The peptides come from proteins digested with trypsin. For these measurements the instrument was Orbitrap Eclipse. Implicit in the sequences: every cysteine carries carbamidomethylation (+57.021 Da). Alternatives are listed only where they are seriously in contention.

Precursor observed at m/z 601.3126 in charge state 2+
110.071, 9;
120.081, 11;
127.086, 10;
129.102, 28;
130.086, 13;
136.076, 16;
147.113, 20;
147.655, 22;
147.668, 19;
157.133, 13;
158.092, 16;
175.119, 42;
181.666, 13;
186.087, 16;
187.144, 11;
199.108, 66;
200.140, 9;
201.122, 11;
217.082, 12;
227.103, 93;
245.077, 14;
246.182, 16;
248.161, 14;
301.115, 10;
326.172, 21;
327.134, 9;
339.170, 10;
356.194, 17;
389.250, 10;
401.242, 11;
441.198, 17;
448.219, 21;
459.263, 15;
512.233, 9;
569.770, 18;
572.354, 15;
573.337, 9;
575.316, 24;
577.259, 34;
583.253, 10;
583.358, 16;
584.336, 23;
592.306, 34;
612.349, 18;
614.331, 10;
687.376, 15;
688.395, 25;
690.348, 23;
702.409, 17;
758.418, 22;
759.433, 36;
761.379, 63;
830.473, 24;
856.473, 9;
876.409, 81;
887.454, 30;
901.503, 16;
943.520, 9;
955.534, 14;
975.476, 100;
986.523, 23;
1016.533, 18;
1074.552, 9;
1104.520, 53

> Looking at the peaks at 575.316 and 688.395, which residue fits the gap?
The residue matching the gap of 113.079 is leucine or isoleucine (L/I), residue mass 113.084.

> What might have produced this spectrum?
NADAAAIADTLR 99%

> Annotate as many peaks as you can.
175.119	y1
389.250	y3
575.316	y5
688.395	y6
759.433	y7
830.473	y8
901.503	y9
1016.533	y10
186.087	b2
301.115	b3
158.092	a2
592.306	precursor-H2O++

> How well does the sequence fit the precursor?
That is an error of +0.7 ppm, since the calculated m/z is 601.3122.

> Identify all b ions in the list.
b2 and b3.